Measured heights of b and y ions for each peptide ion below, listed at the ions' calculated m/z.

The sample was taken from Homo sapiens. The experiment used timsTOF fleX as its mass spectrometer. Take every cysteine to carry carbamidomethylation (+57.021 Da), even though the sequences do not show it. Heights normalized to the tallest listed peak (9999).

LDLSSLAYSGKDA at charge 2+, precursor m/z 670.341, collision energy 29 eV
• [229.118,9999] (b2)
• [342.202,5512] (b3)
• [477.230,6913] (y5)
• [516.266,6450] (b5)
• [640.294,4860] (y6)
• [700.388,4392] (b7)
• [711.331,2710] (y7)
• [863.451,4860] (b8)
• [911.447,2524] (y9)
• [950.483,5419] (b9)
• [998.479,4953] (y10)
• [1111.563,1963] (y11)

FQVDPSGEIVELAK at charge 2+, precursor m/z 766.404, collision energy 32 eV
• [276.134,4836] (b2)
• [375.203,5903] (b3)
• [490.230,9999] (b4)
• [559.345,5327] (y5)
• [587.282,5244] (b5)
• [672.429,5244] (y6)
• [674.314,5165] (b6)
• [801.472,3032] (y7)
• [858.493,2049] (y8)
• [860.378,3195] (b8)
• [1042.578,5576] (y10)
• [1072.531,2868] (b10)
• [1157.605,2541] (y11)
• [1201.573,2788] (b11)
• [1256.673,6313] (y12)

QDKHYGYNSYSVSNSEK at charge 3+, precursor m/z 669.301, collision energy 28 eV
• [503.723,9999] (b8 2+)
• [547.239,6635] (b9 2+)
• [564.262,4423] (y5)
• [663.331,3982] (y6)
• [729.331,3361] (b6)
• [749.328,3452] (y13 2+)
• [750.363,4248] (y7)
• [913.426,5663] (y8)
• [930.395,8319] (b16 2+)
• [1000.458,6284] (y9)
• [1114.501,6371] (y10)

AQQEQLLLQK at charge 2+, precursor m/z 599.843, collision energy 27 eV
• [328.162,8788] (b3)
• [388.255,9999] (y3)
• [457.204,9496] (b4)
• [614.424,7475] (y5)
• [698.347,8886] (b6)
• [871.525,6869] (y7)
• [924.515,6264] (b8)
• [999.583,9594] (y8)

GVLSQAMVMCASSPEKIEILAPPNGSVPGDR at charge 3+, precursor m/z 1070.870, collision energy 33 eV
• [444.220,9999] (y4)
• [498.249,8608] (y10 2+)
• [533.767,2849] (y11 2+)
• [959.957,570] (b18 2+)
• [995.490,8798] (y10)
• [1066.528,4682] (y11)
• [1067.561,570] (y21 2+)
• [1073.041,5507] (b20 2+)
• [1108.560,3354] (b21 2+)
• [1179.612,3986] (y12)
• [1421.738,2215] (y14)

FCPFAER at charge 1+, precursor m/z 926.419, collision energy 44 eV
• [375.199,5864] (y3)
• [552.228,9999] (b4)
• [619.320,3828] (y5)
• [623.265,555] (b5)
• [752.307,6113] (b6)

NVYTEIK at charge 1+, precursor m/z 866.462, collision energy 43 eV
• [389.239,8280] (y3)
• [490.287,8437] (y4)
• [607.272,9530] (b5)
• [653.350,9374] (y5)
• [720.356,9999] (b6)

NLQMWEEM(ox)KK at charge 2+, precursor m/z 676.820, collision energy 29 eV
• [422.243,4487] (y3)
• [680.328,5039] (y5)
• [866.408,9999] (y6)
• [997.448,1889] (y7)
• [1125.507,2993] (y8)

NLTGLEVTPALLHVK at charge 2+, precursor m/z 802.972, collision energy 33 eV
• [228.134,9496] (b2)
• [246.181,6967] (y2)
• [329.182,8383] (b3)
• [383.240,2524] (y3)
• [386.203,4545] (b4)
• [496.324,5048] (y4)
• [499.287,7577] (b5)
• [628.330,8485] (b6)
• [680.445,6362] (y6)
• [727.398,9999] (b7)
• [777.498,7475] (y7)
• [828.446,6464] (b8)
• [878.546,7675] (y8)
• [977.614,7372] (y9)
• [1106.657,6869] (y10)
• [1109.620,909] (b11)
• [1219.741,7880] (y11)
• [1222.704,2524] (b12)
• [1276.762,3435] (y12)
• [1359.763,2627] (b13)
• [1377.810,6161] (y13)

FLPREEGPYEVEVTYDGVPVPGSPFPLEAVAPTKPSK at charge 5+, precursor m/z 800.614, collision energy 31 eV
• [609.793,4526] (b10 2+)
• [723.849,2106] (b12 2+)
• [728.430,5473] (y7)
• [773.383,6313] (b13 2+)
• [861.975,8422] (y17 2+)
• [960.035,7157] (y19 2+)
• [991.463,9999] (b17 2+)
• [1040.997,7367] (b18 2+)
• [1177.126,4631] (y23 2+)
• [1218.579,6738] (b10)
• [1317.647,2946] (b11)